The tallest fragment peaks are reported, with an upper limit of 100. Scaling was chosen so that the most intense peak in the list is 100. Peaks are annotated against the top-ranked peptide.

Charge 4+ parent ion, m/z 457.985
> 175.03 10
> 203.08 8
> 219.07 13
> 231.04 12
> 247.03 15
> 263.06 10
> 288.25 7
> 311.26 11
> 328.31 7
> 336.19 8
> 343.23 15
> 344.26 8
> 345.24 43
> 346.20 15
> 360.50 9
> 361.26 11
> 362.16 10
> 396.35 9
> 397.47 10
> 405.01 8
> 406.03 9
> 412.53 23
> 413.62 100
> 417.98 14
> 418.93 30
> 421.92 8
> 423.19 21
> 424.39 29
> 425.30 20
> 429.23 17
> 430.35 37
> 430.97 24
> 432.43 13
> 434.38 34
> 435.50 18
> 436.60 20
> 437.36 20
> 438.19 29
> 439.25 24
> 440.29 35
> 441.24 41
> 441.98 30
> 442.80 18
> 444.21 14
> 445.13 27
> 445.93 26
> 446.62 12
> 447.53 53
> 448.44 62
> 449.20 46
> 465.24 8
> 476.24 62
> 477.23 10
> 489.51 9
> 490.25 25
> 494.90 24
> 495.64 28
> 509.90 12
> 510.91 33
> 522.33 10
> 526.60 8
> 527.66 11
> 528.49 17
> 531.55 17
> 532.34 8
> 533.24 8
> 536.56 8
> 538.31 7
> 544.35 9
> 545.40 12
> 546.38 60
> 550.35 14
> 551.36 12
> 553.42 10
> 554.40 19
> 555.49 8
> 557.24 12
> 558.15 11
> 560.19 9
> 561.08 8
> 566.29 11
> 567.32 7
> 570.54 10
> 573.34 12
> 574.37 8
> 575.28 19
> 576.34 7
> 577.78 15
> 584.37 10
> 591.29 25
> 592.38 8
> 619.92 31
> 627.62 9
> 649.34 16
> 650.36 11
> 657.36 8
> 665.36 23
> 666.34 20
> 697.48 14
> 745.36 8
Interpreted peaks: y1 (175.03) | y2 (288.25) | y3 (345.24) | y5 (575.28) | y11^3+ (418.93) | b2 (263.06) | b10^2+ (554.40) | y3-NH3 (328.31)
Call: M(diox)VVTLIHPIAM(ox)DDGLR
ID confidence: 80%
Other contenders: anything else 20%

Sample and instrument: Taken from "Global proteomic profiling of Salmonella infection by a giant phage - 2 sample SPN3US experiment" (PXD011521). Proteolysis: trypsin. The instrument was LTQ Orbitrap Velos. Fragment m/z values are accurate only to about 0.5.